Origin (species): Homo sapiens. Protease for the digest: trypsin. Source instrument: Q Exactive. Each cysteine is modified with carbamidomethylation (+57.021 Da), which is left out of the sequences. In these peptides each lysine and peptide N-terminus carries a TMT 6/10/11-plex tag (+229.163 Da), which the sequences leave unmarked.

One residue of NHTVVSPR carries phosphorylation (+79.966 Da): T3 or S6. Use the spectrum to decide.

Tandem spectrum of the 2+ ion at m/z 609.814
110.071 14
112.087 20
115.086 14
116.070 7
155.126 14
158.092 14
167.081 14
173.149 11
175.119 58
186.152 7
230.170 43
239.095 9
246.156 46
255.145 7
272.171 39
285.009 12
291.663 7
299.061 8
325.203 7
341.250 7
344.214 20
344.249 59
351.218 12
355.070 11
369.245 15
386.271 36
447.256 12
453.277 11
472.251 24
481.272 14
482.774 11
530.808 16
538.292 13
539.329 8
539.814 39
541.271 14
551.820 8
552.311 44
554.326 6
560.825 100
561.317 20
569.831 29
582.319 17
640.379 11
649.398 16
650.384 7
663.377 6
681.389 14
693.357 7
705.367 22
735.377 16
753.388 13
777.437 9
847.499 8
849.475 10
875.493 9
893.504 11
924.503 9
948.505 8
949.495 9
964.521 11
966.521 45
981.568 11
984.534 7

The location is S6: NHTVVS[+79.9663]PR. b3 at 582.319 and b4 at 681.389: consistent with S6, not with T3.

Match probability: 99%
Assignments: 175.119: y1 | 272.171: y2 | 344.214: b1 | 481.272: b2 | 582.319: b3 | 681.389: b4 | 158.092: y1-NH3 | 255.145: y2-NH3 | 539.329: y5-H3PO4 | 640.379: y6-H3PO4 | 777.437: y7-H3PO4 | 663.377: b4-H2O | 849.475: b6-H3PO4 | 453.277: a2 | 554.326: a3 | 560.825: prec-H3PO4^2+ | 110.071: imm(H) | 112.087: imm(R-NH3) | 230.170: whole tag